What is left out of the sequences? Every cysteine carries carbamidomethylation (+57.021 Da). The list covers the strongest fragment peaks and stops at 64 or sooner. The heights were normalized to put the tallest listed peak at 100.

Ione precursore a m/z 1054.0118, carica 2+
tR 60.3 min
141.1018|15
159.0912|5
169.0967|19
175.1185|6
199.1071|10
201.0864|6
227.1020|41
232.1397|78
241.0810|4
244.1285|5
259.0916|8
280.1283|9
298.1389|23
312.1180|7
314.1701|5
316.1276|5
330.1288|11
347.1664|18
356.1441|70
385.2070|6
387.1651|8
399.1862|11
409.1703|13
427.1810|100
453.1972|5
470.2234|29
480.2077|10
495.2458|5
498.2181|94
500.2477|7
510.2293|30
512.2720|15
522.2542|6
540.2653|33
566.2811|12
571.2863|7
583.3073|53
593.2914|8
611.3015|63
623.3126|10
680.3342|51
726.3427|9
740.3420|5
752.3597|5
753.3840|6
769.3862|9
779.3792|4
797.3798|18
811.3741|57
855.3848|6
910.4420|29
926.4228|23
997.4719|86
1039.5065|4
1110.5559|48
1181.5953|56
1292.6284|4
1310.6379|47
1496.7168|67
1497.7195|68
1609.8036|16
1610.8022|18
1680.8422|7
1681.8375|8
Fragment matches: {"y_1 +R": 175.1185, "y_2 +G": 232.1397, "y_3 +D": 347.1664, "y_4 +Y": 510.2293, "y_5 +L": 623.3126, "y_6 +G": 680.3342, "y_7 +M": 811.3741, "y_8 +V": 910.4420, "y_11 +ALS": 1181.5953, "y_12 +E": 1310.6379, "y_13 +W": 1496.7168, "y_14 +I": 1609.8036, "y_15 +A": 1680.8422, "b_2 +AP": 169.0967, "b_3 +E": 298.1389, "b_4 +E": 427.1810, "b_5 +A": 498.2181, "b_6 +I": 611.3015, "b_7 +W": 797.3798, "b_8 +E": 926.4228, "y_12-18": 1292.6284, "y_13-17^2": 740.3420, "b_3-18": 280.1283, "b_4-18": 409.1703, "b_5-18": 480.2077, "b_6-18": 593.2914, "a_2": 141.1018, "a_4": 399.1862, "a_5": 470.2234, "a_6": 583.3073, "a_7": 769.3862, "int. PE-28": 199.1071, "int. EA": 201.0864, "int. PE": 227.1020, "int. EE-18": 241.0810, "int. EE": 259.0916, "int. EEA-18": 312.1180, "int. EAI": 314.1701, "int. WE": 316.1276, "int. EEA": 330.1288, "int. PEE": 356.1441, "int. WEA": 387.1651, "int. EAIW": 500.2477, "int. PEEAI": 540.2653, "int. PEEAIW": 726.3427, "imm(W)": 159.0912, "y_13 M+1": 1497.7195, "y_14 M+1": 1610.8022, "y_15 M+1": 1681.8375}
Proposed sequence: APEEAIWEALSVMGLYDGR (near certain, 99%)
Formula: C94H143N23O30S | Share of listed intensity explained: 85% | Species: Homo sapiens | Measured neutral mass: 2106.009 Da | Stretches of unproven order: A1-P2, A9-S11

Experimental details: The material is from Homo sapiens. For digestion, trypsin was used. Peptide fragmentation: HCD.